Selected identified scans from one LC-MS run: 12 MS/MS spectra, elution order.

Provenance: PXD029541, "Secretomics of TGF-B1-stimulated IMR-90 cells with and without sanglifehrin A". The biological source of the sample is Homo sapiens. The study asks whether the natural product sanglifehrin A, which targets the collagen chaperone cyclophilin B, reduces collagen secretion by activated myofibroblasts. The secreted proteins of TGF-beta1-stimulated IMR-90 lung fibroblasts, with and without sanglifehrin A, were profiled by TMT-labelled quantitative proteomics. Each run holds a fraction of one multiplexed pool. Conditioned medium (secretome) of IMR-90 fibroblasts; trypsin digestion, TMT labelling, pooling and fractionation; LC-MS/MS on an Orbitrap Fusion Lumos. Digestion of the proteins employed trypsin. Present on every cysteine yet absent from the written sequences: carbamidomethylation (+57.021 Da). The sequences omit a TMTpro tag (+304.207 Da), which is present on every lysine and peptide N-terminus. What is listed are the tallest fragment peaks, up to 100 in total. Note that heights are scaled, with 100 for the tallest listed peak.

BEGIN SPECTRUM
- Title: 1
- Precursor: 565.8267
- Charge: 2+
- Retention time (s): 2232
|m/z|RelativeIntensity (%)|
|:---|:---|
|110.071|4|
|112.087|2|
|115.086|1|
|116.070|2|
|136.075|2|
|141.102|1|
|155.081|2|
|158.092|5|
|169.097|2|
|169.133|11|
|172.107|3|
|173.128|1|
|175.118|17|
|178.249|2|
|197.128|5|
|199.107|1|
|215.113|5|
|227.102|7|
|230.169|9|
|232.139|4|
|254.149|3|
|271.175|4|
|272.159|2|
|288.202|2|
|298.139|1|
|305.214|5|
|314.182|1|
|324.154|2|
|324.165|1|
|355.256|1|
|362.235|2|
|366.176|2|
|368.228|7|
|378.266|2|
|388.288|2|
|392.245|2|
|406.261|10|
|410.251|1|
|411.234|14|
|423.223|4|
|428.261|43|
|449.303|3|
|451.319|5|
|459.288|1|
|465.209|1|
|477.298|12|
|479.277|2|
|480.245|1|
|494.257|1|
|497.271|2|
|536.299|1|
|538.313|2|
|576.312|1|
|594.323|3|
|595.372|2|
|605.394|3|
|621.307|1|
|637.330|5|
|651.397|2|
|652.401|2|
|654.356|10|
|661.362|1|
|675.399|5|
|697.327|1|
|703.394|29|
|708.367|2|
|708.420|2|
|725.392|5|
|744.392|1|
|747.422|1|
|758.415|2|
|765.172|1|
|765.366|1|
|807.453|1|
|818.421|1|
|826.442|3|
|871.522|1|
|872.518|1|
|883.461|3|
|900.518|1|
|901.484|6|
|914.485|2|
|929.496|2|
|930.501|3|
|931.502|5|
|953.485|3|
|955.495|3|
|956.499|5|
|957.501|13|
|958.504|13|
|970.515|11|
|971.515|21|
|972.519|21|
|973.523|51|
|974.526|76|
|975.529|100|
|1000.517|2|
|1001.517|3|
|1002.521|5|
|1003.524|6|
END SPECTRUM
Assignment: TAPEPVGR
Probability: 99%
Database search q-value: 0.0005
Species: Homo sapiens
Observed mass: 1129.639 Da
What each peak is:
ion	m/z
y4	428.261
b4	703.394
y1	175.118
y4-NH3	411.234
b2	477.298
y6	654.356
b1	406.261
y7	725.392
y1-NH3	158.092
a4	675.399
y2-NH3	215.113
cleaved tag	305.214
y6-NH3	637.330
y2	232.139
int(PEPV)	423.223
a2	449.303
int(PVG)	254.149
y7-NH3	708.367
imm(R-NH3)	112.087
int(PEP)	324.154
a1	378.266
y4-H2O	410.251
int(APE)	298.139
y3-NH3	314.182
int(PEPVG)	480.245
b2-H2O	459.288

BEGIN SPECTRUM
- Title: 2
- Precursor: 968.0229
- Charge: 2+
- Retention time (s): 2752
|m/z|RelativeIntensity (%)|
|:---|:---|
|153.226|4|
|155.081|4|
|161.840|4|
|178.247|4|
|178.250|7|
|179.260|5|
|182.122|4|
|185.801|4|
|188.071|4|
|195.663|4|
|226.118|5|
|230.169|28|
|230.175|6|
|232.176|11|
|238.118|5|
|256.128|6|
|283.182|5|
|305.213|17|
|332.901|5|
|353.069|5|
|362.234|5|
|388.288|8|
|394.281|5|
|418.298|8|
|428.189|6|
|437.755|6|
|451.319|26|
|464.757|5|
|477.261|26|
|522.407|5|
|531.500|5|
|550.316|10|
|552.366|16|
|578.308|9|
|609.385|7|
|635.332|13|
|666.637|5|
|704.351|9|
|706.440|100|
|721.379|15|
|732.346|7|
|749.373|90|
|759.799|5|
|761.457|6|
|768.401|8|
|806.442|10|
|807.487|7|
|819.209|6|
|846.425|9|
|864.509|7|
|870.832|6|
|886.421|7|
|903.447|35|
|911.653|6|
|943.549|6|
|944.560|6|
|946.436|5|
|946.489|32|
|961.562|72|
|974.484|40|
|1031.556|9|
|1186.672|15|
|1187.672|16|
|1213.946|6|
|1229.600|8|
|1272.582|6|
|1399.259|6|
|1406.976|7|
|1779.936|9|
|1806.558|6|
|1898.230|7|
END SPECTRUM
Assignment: GDTGNPGAPGTPGTK
Probability: 99%
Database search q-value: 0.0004
Species: Homo sapiens
Observed mass: 1934.031 Da
What each peak is:
ion	m/z
y4	706.440
b5	749.373
y7	961.562
b8	974.484
b7	903.447
a8	946.489
b2	477.261
y1	451.319
cleaved tag	305.213
y10 isotope	1187.672
y2	552.366
y13-NH3++	721.379
y10	1186.672
b4	635.332
a3	550.316
b3	578.308
b6	846.425
b11	1229.600
y5	807.487
b7-NH3	886.421
b5-NH3	732.346
y6	864.509
y3	609.385
y7-H2O isotope	944.560
y7-H2O	943.549
int(PGT)	256.128
b1	362.234
int(PGT-H2O)	238.118
int(PGA)	226.118
int(PG)	155.081

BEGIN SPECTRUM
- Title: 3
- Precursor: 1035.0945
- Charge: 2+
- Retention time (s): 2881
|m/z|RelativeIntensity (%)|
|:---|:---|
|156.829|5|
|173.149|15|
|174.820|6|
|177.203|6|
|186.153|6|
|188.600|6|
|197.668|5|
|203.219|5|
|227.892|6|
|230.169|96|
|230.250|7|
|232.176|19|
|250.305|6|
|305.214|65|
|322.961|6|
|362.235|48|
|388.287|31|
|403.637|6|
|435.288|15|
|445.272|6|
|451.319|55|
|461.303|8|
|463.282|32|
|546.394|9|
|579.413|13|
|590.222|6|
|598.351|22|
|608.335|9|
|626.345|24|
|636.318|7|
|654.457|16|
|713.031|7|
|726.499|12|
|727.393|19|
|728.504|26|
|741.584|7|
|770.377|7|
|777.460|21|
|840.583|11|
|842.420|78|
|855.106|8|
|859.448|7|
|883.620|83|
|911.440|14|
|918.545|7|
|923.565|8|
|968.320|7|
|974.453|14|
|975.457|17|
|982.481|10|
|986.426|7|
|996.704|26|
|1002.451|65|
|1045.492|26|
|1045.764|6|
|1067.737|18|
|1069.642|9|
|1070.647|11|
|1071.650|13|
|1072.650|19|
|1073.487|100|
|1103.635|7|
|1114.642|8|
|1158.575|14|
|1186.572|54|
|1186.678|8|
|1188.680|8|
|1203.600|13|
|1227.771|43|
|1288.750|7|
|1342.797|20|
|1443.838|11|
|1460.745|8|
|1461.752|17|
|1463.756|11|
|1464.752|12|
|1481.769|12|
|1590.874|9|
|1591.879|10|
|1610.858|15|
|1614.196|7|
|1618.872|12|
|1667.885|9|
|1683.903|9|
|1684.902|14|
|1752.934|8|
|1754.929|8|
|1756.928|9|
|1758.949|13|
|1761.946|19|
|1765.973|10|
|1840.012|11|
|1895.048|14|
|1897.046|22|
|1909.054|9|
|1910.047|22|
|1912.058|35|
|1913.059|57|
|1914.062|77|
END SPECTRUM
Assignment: GTYTDCAIKK
Probability: 99%
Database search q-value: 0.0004
Species: Homo sapiens
Observed mass: 2068.174 Da
What each peak is:
ion	m/z
b7	1073.487
y2	883.620
b5	842.420
b6	1002.451
cleaved tag	305.214
y1	451.319
b8	1186.572
b1	362.235
y5	1227.771
b2	463.282
a7	1045.492
y3	996.704
b3	626.345
a3	598.351
int(CAIK)	777.460
y6	1342.797
b4	727.393
y4	1067.737
a6 isotope	975.457
a2	435.288
a8	1158.575
a6	974.453
b9	1618.872
y7	1443.838
a9 isotope	1591.879
b3-H2O	608.335
a9	1590.874
b2-H2O	445.272

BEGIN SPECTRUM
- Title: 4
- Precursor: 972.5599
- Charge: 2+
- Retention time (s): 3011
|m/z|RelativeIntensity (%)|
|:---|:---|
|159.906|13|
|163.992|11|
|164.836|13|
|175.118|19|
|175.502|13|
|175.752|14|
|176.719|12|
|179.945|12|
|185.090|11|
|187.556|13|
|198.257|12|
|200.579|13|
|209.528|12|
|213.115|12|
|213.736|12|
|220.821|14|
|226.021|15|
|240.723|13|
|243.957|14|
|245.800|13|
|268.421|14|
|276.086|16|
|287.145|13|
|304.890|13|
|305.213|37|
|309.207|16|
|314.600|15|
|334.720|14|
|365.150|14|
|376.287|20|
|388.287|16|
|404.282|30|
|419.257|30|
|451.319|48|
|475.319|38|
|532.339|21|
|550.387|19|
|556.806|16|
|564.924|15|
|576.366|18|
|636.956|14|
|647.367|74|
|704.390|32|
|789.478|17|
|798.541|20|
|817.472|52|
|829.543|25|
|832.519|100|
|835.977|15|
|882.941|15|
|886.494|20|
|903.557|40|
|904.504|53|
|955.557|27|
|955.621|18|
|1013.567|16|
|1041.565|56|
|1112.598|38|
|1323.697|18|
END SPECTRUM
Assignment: NLDGISHAPNAVK
Probability: 99%
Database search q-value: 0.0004
Species: Homo sapiens
Observed mass: 1943.105 Da
What each peak is:
ion	m/z
y5	832.519
b3	647.367
b7	1041.565
b6	904.504
b5	817.472
y1	451.319
y6	903.557
b8	1112.598
cleaved tag	305.213
b4	704.390
b1	419.257
b2	532.339
b6-H2O	886.494
y2	550.387
b10	1323.697
a5	789.478
a7	1013.567
b8++	556.806

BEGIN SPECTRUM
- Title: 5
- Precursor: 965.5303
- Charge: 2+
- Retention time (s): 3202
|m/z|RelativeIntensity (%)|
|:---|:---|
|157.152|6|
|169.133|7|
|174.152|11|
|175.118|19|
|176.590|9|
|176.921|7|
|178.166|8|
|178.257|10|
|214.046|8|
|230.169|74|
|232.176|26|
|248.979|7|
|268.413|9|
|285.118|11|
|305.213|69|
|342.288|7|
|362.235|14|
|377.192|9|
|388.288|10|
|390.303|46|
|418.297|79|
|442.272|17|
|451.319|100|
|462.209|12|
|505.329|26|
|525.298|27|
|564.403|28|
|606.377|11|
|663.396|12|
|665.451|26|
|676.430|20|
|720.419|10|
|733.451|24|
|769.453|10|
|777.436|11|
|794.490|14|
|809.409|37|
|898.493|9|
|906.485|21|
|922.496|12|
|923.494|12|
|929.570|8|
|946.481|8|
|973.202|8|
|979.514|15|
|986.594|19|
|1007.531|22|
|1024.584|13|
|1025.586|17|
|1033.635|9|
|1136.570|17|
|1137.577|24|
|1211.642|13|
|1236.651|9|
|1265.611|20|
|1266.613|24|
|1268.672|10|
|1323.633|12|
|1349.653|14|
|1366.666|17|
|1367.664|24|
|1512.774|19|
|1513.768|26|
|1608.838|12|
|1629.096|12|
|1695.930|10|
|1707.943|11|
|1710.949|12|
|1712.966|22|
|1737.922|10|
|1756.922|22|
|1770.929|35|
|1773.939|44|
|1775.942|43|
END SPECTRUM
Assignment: ISTGGGETEETLK
Probability: 99%
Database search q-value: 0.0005
Species: Homo sapiens
Observed mass: 1929.046 Da
What each peak is:
ion	m/z
y1	451.319
b1	418.297
cleaved tag	305.213
a1	390.303
y2	564.403
b2	505.329
y3	665.451
y12 isotope	1513.768
b10 isotope	1266.613
b11 isotope	1367.664
b8	1007.531
b7	906.485
b10	1265.611
y12	1512.774
b9	1136.570
b11	1366.666
y6 isotope	1025.586
y4	794.490
y6	1024.584
b4	663.396
b3	606.377
b6	777.436
b5	720.419

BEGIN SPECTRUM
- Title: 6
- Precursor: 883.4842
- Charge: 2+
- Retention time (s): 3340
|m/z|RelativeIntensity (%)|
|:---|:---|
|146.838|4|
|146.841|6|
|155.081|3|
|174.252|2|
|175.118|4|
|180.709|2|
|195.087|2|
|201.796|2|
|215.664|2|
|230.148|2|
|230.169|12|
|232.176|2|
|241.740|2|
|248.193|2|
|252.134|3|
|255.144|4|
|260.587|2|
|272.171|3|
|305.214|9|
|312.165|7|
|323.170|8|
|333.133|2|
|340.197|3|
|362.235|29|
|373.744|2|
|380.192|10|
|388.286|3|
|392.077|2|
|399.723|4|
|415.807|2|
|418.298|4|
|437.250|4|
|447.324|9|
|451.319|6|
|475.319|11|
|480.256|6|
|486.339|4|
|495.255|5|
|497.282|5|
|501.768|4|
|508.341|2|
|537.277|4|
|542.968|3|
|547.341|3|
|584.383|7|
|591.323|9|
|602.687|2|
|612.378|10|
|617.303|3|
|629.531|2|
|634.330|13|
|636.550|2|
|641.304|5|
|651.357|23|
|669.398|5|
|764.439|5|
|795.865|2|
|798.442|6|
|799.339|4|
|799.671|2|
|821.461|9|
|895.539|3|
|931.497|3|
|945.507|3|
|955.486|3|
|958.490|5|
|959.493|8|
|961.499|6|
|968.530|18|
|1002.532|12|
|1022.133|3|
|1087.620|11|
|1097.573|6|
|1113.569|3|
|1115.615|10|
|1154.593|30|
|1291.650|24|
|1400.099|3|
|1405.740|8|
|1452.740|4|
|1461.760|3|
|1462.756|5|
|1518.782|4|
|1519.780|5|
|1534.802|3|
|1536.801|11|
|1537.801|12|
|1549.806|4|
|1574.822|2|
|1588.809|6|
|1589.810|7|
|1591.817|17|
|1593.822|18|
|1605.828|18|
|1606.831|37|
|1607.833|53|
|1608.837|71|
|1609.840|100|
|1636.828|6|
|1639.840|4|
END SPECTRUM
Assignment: GLHGEFGLPGPAGPR
Probability: 99%
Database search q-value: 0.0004
Species: Homo sapiens
Observed mass: 1764.954 Da
What each peak is:
ion	m/z
y12	1154.593
b1	362.235
y13	1291.650
y7	651.357
y10	968.530
y7-NH3	634.330
b7	1002.532
b2	475.319
a8	1087.620
b3	612.378
int(PGPAG)	380.192
b8	1115.615
a2	447.324
cleaved tag	305.214
y9	821.461
int(PGPA)	323.170
a3	584.383
y3-NH3	312.165
b5	798.442
y5-NH3	480.256
y11	1097.573
y5	497.282
b4	669.398
y8	764.439
y2-NH3	255.144
b7++	501.768
y1	175.118
y6-NH3	537.277
b6	945.507
int(PGP)	252.134
y2	272.171

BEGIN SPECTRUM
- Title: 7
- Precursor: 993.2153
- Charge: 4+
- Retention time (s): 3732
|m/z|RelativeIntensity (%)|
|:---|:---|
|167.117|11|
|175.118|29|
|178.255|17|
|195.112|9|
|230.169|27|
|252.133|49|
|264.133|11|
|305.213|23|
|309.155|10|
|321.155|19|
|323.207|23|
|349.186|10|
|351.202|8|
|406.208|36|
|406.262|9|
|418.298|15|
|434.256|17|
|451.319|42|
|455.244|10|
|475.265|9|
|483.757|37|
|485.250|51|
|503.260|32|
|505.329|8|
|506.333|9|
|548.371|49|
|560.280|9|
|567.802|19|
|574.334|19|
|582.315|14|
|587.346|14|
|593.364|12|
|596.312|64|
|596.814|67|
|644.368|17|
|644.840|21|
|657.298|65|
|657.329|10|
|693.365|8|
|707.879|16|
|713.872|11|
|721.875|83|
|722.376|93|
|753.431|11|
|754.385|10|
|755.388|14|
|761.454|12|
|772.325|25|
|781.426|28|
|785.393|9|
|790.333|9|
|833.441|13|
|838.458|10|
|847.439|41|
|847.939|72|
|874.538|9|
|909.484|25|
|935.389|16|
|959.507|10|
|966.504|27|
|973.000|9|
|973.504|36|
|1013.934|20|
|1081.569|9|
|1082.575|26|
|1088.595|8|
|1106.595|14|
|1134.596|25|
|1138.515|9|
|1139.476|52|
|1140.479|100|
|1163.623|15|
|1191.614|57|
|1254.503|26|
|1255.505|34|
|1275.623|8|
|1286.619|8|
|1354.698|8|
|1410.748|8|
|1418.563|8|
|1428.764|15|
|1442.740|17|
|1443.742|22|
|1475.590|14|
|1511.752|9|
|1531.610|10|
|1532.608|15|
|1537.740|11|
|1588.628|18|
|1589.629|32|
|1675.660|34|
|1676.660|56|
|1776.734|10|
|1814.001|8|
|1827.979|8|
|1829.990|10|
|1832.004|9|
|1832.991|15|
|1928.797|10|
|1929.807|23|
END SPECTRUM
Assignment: GPQGHQGPAGPPGPPGPPGPPGVSGGGYDFGYDGDFYR
Probability: 99%
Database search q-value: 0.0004
Species: Homo sapiens
Observed mass: 3968.832 Da
What each peak is:
ion	m/z
b13++ isotope	722.376
b13++	721.875
b16++ isotope	847.939
b10++ isotope	596.814
y5	657.298
b10++	596.312
b10	1191.614
y15 isotope	1676.660
y9	1139.476
y3	485.250
int(GPP)	252.133
b16++	847.439
b7++	483.757
int(PGPPG)	406.208
y15	1675.660
y10 isotope	1255.505
int(PPGPPG)	503.260
y14 isotope	1589.629
y1	175.118
b5	781.426
b7	966.504
y10	1254.503
b9	1134.596
y6	772.325
b6	909.484
cleaved tag	305.213
b13 isotope	1443.742
b11++	644.840
y2-NH3	321.155
b9++	567.802
y14	1588.628
b4	644.368
b13	1442.740
y7	935.389
y13 isotope	1532.608
a10	1163.623
a9	1106.595
b3	587.346
a5	753.431
int(PPGP)	349.186
b6++	455.244
y13	1531.610
y18	1928.797
int(GPPG)	309.155
b19++	973.000
int(PPGV)	351.202
b12++	693.365

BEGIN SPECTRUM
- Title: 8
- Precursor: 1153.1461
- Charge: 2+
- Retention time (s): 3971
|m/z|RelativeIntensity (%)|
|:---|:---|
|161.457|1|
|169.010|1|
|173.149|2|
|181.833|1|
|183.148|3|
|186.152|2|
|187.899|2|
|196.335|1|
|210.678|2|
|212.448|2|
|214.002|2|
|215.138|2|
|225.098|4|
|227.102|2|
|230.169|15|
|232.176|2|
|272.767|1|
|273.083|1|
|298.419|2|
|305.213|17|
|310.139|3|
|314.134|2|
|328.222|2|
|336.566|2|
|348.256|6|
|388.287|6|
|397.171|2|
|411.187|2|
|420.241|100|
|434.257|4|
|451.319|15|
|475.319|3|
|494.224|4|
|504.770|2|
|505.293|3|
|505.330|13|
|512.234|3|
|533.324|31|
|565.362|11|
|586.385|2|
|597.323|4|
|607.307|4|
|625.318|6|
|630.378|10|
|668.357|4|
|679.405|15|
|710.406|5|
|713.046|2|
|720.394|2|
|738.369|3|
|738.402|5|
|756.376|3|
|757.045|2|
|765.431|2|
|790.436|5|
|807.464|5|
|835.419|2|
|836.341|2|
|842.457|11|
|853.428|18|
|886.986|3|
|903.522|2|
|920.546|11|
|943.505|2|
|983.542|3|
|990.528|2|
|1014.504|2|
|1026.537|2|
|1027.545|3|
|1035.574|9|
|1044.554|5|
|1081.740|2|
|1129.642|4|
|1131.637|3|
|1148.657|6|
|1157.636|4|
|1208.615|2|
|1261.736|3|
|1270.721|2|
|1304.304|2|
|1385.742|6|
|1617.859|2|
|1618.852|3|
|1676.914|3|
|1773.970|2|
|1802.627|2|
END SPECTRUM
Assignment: DLPPDTTLLDLQNNK
Probability: 99%
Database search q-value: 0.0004
Species: Homo sapiens
Observed mass: 2304.278 Da
What each peak is:
ion	m/z
b1	420.241
b2	533.324
cleaved tag	305.213
y1	451.319
y3	679.405
a2	505.330
b5	842.457
y5	920.546
y2	565.362
b3	630.378
y6	1035.574
b10	1385.742
y7	1148.657
int(PPDTTL)	625.318
y4-NH3	790.436
y4	807.464
b7	1044.554
b8	1157.636
a8	1129.642
int(PPDTT)	512.234
int(PPD)	310.139
y13++	886.986
y8	1261.736
y7-NH3	1131.637
b6	943.505
b7-H2O	1026.537
b9	1270.721
y5-NH3	903.522
int(PDT)	314.134
int(PPDT)	411.187
int(TLL)	328.222
int(TL)	215.138

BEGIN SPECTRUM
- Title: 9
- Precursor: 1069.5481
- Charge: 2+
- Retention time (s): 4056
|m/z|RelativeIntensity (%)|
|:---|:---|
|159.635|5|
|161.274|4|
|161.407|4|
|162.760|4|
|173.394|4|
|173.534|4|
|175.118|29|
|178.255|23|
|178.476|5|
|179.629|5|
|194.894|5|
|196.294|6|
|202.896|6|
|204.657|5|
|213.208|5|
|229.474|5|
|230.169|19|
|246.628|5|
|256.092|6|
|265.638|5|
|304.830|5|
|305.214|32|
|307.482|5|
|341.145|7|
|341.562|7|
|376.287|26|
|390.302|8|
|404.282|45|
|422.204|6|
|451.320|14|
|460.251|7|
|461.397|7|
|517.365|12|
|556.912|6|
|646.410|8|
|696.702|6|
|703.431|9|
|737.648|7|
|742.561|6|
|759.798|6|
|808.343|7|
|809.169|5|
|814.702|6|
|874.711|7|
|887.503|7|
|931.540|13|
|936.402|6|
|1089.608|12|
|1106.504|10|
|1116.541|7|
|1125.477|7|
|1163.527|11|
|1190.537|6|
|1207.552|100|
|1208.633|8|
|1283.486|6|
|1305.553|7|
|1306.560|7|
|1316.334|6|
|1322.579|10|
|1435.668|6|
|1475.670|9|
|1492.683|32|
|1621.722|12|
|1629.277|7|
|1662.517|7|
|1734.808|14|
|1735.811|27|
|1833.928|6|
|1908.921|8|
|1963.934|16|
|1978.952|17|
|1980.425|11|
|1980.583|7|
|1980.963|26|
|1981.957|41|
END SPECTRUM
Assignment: VIEGLDTGLQGMCVGER
Probability: 99%
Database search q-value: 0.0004
Species: Homo sapiens
Observed mass: 2137.082 Da
What each peak is:
ion	m/z
y11	1207.552
b1	404.282
cleaved tag	305.214
y14	1492.683
y1	175.118
y16 isotope	1735.811
a1	376.287
y16	1734.808
b6	931.540
b2	517.365
b8	1089.608
y15	1621.722
y10	1106.504
y12	1322.579
b4	703.431
y14-NH3	1475.670
b3	646.410
y7	808.343
y12-NH3 isotope	1306.560
y4	460.251
y12-NH3	1305.553
y13	1435.668
y8	936.402

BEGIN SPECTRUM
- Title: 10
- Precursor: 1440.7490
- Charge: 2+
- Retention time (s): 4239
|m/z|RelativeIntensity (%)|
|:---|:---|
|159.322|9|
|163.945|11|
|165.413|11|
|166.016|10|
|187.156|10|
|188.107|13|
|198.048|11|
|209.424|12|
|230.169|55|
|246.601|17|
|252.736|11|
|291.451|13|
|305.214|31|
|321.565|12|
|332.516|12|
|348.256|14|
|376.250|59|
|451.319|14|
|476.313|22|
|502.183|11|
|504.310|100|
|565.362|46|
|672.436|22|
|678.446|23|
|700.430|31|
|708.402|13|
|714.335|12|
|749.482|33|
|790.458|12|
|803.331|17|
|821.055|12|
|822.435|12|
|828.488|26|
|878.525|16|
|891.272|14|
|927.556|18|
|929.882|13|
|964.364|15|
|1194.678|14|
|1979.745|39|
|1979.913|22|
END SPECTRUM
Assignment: AQPVQVAEGSEPDGFWEALGGK
Probability: 90%
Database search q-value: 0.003
Species: Homo sapiens
Observed mass: 2879.483 Da
What each peak is:
ion	m/z
b2	504.310
b1	376.250
y3	565.362
y5	749.482
cleaved tag	305.214
b4	700.430
b5	828.488
y4	678.446
a2	476.313
a4	672.436
b6	927.556
y6	878.525
y1	451.319
a1	348.256

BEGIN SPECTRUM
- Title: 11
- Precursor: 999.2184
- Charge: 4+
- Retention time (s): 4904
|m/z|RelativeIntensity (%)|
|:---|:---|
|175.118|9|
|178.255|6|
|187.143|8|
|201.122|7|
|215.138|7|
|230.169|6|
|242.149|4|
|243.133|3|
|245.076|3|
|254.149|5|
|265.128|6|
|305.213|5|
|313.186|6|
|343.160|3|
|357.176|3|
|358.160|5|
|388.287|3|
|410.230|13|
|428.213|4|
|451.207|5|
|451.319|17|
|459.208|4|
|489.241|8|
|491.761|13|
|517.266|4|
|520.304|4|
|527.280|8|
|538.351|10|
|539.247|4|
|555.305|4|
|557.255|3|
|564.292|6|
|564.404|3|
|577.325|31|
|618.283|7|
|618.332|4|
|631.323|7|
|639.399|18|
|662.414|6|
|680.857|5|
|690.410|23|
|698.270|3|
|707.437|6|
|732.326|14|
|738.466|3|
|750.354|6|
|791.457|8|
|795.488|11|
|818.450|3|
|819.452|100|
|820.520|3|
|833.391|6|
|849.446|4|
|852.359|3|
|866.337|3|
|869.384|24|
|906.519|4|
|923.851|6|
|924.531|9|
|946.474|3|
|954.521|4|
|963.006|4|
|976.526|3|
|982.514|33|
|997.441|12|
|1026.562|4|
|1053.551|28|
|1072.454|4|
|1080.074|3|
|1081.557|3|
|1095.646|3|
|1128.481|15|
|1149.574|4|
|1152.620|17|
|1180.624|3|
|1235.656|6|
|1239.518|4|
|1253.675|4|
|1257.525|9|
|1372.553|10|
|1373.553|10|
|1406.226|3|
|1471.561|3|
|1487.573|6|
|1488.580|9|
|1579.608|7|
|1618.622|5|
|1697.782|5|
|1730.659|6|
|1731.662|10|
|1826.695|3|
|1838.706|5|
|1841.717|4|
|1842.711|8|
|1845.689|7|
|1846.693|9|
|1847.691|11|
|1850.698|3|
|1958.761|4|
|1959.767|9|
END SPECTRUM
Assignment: SQGLEYAVTIEDLQALLDNEDDEMQHNEGQER
Probability: 99%
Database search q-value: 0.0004
Species: Homo sapiens
Observed mass: 3992.844 Da
What each peak is:
ion	m/z
b5	819.452
b6	982.514
b3	577.325
b7	1053.551
y7	869.384
b4	690.410
b8	1152.620
y9	1128.481
y6	732.326
y8	997.441
y15 2nd isotope	1847.691
y11 isotope	1373.553
y11	1372.553
y14 isotope	1731.662
y16 isotope	1959.767
y15 isotope	1846.693
y10	1257.525
y1	175.118
y12 isotope	1488.580
a5	791.457
int(TI-CO)	187.143
y4	489.241
y5	618.283
int(VT)	201.122
int(TI)	215.138
y15	1845.689
y12	1487.573
int(LQA)	313.186
a4	662.414
b9-H2O	1235.656
y14	1730.659
cleaved tag	305.213
int(IED)	358.160
int(LQ)	242.149
b9	1253.675
y16	1958.761
a6	954.521
y10-H2O	1239.518
int(TIED)	459.208
int(QGLE)	428.213
b2	520.304
int(DLQ)	357.176
int(LE)	243.133
y7-NH3	852.359
int(LDN)	343.160
int(ED)	245.076

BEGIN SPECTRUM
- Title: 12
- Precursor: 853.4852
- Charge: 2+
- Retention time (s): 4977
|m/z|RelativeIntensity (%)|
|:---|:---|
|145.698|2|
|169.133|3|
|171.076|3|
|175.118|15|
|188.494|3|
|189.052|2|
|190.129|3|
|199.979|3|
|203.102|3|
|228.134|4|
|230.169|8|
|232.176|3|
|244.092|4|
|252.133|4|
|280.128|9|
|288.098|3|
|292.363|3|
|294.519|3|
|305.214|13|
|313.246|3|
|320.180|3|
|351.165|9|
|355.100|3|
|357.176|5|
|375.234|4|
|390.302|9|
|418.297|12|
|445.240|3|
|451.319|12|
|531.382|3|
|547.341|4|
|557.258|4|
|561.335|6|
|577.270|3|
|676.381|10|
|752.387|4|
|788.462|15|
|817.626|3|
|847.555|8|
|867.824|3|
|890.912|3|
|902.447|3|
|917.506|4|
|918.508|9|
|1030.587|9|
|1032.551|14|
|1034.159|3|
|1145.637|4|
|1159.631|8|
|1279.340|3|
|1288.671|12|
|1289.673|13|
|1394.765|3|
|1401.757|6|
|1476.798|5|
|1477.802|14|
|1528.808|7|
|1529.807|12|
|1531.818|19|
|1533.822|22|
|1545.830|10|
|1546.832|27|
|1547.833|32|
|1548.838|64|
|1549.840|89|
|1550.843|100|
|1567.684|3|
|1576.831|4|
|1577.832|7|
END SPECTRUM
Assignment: LEELENLVSSLR
Probability: 99%
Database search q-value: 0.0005
Species: Homo sapiens
Observed mass: 1704.956 Da
What each peak is:
ion	m/z
y1	175.118
y7	788.462
b6	1032.551
y11 isotope	1289.673
cleaved tag	305.214
y11	1288.671
b1	418.297
b3	676.381
a1	390.302
y9	1030.587
b5	918.508
y10	1159.631
y5	561.335
int(LEN)	357.176
b2	547.341
y3	375.234
b7	1145.637
y8	917.506
y4-NH3	445.240